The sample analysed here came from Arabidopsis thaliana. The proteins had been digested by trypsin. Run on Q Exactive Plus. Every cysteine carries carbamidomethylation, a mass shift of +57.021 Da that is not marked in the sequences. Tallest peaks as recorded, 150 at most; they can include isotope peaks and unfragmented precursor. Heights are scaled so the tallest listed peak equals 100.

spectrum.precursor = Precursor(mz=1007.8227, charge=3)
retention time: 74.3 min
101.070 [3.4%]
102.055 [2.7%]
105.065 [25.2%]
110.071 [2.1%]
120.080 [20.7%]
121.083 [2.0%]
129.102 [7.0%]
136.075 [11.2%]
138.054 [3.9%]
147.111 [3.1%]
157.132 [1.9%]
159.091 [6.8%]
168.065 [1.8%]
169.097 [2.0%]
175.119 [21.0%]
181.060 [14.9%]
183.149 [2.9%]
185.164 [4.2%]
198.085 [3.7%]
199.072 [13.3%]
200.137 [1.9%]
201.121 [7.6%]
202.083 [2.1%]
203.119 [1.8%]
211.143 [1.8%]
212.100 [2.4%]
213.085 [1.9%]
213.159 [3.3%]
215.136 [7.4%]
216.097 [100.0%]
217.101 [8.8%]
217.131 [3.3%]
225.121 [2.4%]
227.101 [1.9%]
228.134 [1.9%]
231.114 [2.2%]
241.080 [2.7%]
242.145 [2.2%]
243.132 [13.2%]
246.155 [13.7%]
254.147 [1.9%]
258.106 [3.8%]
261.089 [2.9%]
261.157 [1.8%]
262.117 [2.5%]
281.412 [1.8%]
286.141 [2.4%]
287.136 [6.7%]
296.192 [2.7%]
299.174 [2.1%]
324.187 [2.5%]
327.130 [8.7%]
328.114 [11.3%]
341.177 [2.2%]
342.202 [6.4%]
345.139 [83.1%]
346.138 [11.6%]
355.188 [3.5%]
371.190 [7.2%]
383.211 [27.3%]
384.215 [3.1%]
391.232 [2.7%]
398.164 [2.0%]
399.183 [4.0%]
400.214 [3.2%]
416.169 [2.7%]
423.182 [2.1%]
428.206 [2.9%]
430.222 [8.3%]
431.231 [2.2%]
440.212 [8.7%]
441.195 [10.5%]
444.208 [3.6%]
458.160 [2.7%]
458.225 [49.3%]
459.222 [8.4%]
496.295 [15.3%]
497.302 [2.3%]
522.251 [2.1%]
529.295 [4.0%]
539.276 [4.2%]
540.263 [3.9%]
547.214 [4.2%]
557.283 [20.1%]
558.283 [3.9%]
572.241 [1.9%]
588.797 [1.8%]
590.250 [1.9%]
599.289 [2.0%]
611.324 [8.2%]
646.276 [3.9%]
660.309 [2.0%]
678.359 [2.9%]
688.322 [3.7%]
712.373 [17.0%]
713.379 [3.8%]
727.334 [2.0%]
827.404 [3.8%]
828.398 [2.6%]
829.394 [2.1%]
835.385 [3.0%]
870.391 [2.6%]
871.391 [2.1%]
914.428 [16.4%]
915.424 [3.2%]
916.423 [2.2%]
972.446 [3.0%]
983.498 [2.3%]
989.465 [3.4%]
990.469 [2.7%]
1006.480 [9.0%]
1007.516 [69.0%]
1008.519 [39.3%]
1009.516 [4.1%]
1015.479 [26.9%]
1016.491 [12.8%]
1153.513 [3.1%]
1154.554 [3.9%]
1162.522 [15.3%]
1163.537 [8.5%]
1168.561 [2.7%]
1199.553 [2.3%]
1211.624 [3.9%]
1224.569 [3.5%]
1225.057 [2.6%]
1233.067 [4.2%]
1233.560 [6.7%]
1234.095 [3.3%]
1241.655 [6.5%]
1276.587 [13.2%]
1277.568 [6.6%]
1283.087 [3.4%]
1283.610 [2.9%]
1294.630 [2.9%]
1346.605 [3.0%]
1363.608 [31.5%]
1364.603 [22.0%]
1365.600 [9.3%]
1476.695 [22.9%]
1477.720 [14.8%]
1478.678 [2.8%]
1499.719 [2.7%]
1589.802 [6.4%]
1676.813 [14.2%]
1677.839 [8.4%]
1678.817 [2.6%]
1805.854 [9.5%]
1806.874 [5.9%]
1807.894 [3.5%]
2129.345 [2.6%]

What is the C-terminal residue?
Arginine, R.

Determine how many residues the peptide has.
A total of 27 residues.

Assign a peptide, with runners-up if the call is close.
SQELVMETNALESLLSNFTSDTDIHAR (confidence 99%)

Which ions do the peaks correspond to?
216.097 b2, 345.139 b3, 458.225 b4, 1363.608 y12, 383.211 y3, 1015.479 y9, 1476.695 y13, 1364.603 y12 13C, 175.119 y1, 120.080 imm. F, 557.283 b5, 712.373 y6, 914.428 y8, 496.295 y4, 1162.522 y10, 1676.813 y15, 246.155 y2, 199.072 b2-NH3, 243.132 internal EL, 1276.587 y11, 1016.491 y9 13C, 346.138 b3 13C, 328.114 b3-NH3, 441.195 b4-NH3, 1805.854 y16, 1365.600 y12 13C2, 217.101 b2 13C, 327.130 b3-H2O, 440.212 b4-H2O, 611.324 y5, 201.121 internal SL, 215.136 internal EL-CO, 371.190 internal QEL, 287.136 internal TNA, 1233.560 y22²⁺ 13C, 342.202 internal ELV, 1589.802 y14, 539.276 b5-H2O, 185.164 internal LV-CO, 1233.067 y22²⁺, 529.295 a5, 558.283 b5 13C, 540.263 b5-NH3, 713.379 y6 13C, 827.404 y7, 258.106 internal QE, 688.322 b6, 198.085 b2-H2O, 1224.569 y22-NH3²⁺, 101.070 imm. Q, 213.159 internal LV, 915.424 y8 13C, 400.214 internal TNAL, 384.215 y3 13C, 1346.605 y12-NH3, 261.089 internal ME, 102.055 imm. E, 262.117 internal NF, 225.121 internal EL-H2O, 497.302 y4 13C, 1199.553 b11-NH3, 231.114 internal VM, 916.423 y8 13C2, 110.071 imm. H, 202.083 internal SN, 121.083 imm. F 13C, 203.119 internal VM-CO